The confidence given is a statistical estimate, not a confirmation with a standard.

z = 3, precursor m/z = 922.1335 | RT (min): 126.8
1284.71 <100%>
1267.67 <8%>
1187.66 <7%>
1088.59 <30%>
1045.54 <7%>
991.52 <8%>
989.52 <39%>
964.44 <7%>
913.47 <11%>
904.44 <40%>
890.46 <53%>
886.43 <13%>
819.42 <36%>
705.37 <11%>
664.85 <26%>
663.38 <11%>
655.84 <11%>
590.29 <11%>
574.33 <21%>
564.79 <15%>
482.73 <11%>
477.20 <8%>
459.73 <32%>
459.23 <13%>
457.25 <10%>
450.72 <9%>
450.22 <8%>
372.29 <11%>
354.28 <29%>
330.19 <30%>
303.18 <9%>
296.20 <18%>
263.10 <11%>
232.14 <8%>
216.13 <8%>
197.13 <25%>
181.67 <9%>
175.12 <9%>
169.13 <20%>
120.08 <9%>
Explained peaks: Imm-F (120.08), int PV-CO (169.13), y1 (175.12), int PV (197.13), y2 (232.14), b2 (263.10), int PVV (296.20), y3 (303.18), b4 (477.20), y6 (574.33), b5 (590.29), y7 (705.37), y8 (819.42), y9 (890.46), b9 (964.44), y10 (989.52), y11 (1088.59), y12 (1187.66), y13-NH3 (1267.67), y13 (1284.71)
Proposed peptide: FDVDLSTADGSGTTIPVVVANMTAVAGR
Conf.: very strong, 99%
Intensity explained: 58%; Residues the ladder does not order: F1-D2, V3-D4, S6-D9, G10-I15, T23-V25

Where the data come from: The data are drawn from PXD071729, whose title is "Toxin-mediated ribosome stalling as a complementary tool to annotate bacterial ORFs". The sample was prepared from Mycobacterium tuberculosis H37Rv. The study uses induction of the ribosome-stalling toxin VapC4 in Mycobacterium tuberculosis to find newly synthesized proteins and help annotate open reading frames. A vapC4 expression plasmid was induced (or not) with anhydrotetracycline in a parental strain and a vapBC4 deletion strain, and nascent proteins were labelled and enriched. Digestion enzyme: trypsin. The measurements were made on Orbitrap Eclipse.